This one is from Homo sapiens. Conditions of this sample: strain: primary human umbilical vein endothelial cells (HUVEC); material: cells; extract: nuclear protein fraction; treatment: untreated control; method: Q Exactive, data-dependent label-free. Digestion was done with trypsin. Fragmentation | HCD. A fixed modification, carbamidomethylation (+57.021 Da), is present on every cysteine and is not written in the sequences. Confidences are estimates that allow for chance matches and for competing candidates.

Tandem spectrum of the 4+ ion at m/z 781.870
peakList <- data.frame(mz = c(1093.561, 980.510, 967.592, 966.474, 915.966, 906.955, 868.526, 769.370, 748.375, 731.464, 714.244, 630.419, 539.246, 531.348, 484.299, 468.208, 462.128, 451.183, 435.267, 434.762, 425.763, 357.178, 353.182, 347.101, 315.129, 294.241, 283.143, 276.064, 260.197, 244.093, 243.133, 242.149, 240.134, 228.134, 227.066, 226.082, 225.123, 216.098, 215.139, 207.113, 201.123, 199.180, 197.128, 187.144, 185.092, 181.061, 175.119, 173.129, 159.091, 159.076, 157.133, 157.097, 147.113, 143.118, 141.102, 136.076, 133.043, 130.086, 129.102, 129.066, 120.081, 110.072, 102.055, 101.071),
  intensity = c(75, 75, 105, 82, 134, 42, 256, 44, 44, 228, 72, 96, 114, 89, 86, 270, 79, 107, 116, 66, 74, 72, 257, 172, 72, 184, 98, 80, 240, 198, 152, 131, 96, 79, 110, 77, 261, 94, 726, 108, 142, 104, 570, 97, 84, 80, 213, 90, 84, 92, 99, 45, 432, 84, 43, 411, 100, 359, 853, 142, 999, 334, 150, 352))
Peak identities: 147.11 y1 +K | 260.20 y2 +L | 187.14 y3++ +L | 531.35 y5 +AS | 630.42 y6 +V | 731.46 y7 +T | 868.53 y8 +H | 434.76 y8++ | 967.59 y9 +V | 484.30 y9++ | 915.97 y17++ | 243.13 b2 +EL | 129.10 y1-H2O | 130.09 y1-NH3 | 425.76 y8-H2O++ | 906.96 y17-H2O++ | 225.12 b2-H2O | 353.18 b3-H2O | 468.21 b4-H2O | 539.25 b5-H2O | 102.06 a1 | 215.14 a2 | 157.10 PS-CO internal | 159.08 AS internal | 173.13 TV-CO internal | 185.09 PS internal | 201.12 TV internal | 216.10 NT internal | 242.15 LQ internal | 244.09 QD internal | 276.06 DC internal | 315.13 QDA internal | 347.10 CGE internal | 357.18 LQD internal | 462.13 DCGE internal | 101.07 immonium Q | 110.07 immonium H | 120.08 immonium F | 133.04 immonium C(cam) | 435.27 y8++ M+1
Putative peptide: ELQDAFDCGEKPSFDSNTDVHTVASLLK selected as M+1 (90%)
PTMs: only the fixed ones
Intensity explained: 73%
Backbone bonds with an ion: 10 of 27
From protein: Rho GTPase-activating protein 24 (ARHGAP24, Q8N264)